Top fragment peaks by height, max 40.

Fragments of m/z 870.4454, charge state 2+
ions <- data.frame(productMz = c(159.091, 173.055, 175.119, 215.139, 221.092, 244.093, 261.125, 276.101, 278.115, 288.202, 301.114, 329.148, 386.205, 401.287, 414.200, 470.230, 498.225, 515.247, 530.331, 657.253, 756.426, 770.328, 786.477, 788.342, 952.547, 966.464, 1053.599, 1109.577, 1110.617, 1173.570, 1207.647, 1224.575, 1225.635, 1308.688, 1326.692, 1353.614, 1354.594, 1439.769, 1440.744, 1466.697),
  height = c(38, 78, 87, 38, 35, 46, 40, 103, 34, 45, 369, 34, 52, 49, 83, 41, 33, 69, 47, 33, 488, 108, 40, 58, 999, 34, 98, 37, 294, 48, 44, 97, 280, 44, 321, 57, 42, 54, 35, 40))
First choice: GDQLTDGTPVPEEILR - high, 99%
Modifications: none | Calculated mass: 1738.8737 Da | Bonds covered: 12 of 15 | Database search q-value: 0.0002 | Organism: Aquifex aeolicus | Specificity: one end was not made by the enzyme
Peak assignments:
- b2, 173.055
- y1, 175.119
- internal LT, 215.139
- internal DQ, 244.093
- y2, 288.202
- b3, 301.114
- a4, 386.205
- y3, 401.287
- b4, 414.200
- b5-NH3, 498.225
- b5, 515.247
- y4, 530.331
- y6, 756.426
- b8-H2O, 770.328
- b8, 788.342
- y8, 952.547
- b10-H2O, 966.464
- y9, 1053.599
- y10, 1110.617
- y11, 1225.635
- y12-H2O, 1308.688
- y12, 1326.692
- y13, 1439.769

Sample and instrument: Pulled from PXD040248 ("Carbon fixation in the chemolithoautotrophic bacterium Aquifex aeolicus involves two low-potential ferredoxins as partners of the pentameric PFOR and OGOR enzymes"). organism=Aquifex aeolicus. Experimental condition: strain: VF5; material: cells; medium: SME mineral medium with thiosulfate under H2/CO2; time: late exponential phase; extract: total protein extract (5% SDS), S-Trap digestion. Proteins were digested with trypsin. MS instrument: Q Exactive | fragmentation: HCD.